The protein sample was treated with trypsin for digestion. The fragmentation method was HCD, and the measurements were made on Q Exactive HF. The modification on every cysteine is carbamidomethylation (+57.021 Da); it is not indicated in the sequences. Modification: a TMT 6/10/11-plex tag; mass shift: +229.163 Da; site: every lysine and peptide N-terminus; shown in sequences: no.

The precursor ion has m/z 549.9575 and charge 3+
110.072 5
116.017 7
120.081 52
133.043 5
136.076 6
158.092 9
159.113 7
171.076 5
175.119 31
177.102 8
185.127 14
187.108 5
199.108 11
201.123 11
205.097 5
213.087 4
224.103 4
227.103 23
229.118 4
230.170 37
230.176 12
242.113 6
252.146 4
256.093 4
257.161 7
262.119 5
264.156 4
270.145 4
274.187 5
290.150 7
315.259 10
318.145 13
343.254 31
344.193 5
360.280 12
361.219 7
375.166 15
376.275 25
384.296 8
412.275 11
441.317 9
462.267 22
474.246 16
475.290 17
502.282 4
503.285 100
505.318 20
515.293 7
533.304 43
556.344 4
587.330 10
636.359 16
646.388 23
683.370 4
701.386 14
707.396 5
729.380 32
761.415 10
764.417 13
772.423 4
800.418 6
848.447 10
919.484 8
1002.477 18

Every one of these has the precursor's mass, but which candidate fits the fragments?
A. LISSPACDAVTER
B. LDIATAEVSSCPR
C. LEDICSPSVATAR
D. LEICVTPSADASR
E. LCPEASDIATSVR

Answer E: LCPEASDIATSVR. Per candidate, the matched b and y ions number 2 for A, 2 for B, 4 for C, 2 for D and 14 for E.

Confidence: confident, 99%
What each peak is: 503.285 (b2), 533.304 (y5), 230.170 (cleaved tag), 729.380 (b4), 343.254 (b1), 175.119 (y1), 227.103 (int. PE), 646.388 (y6), 462.267 (y4), 1002.477 (b7), 475.290 (a2), 185.127 (int. IA), 701.386 (a4), 199.108 (int. PE-CO), 201.123 (int. DI-CO), 315.259 (a1), 848.447 (y8), 761.415 (y7), 158.092 (y1-NH3), 919.484 (y9), 159.113 (int. SV-CO), 515.293 (y5-H2O), 257.161 (y2-NH3), 361.219 (y3), 800.418 (b5), 344.193 (y3-NH3), 133.043 (imm. C(cam)), 187.108 (int. SV), 274.187 (y2), 229.118 (int. DI), 772.423 (a5)